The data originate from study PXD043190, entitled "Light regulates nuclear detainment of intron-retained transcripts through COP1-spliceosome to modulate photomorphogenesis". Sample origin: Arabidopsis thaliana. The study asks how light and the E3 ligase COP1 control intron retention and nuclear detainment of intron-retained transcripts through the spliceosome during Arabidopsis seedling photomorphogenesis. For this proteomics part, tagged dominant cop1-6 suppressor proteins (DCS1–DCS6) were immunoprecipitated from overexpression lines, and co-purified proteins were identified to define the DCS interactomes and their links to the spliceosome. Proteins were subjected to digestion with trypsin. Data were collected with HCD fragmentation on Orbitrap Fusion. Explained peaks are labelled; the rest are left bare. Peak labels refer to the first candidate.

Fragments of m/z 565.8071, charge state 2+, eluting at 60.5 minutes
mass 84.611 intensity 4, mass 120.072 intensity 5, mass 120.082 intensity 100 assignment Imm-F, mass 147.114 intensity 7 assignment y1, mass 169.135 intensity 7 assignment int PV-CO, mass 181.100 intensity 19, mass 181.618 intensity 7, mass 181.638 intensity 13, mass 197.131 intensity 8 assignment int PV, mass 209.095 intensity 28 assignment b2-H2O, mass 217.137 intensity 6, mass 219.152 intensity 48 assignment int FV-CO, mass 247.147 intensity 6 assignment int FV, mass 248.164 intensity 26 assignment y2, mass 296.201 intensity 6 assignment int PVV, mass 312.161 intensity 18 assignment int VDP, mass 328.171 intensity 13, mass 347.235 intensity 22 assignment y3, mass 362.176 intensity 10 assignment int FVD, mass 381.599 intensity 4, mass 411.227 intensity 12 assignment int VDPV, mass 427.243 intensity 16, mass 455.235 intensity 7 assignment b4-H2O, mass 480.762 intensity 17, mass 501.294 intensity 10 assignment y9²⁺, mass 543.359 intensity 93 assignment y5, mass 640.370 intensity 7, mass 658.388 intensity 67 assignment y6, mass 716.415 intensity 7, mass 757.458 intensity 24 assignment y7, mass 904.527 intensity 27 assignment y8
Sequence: EPFVDPVVTK [99%]
Modifications: none; Molecular formula: C53H83N11O16; Calculated monoisotopic mass: 1129.6019 Da; Precursor mass error: -2.0 ppm; Matched intensity: 82%; Cleavages seen: 8 of 9; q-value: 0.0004; Precursor neutral mass: 1129.600 Da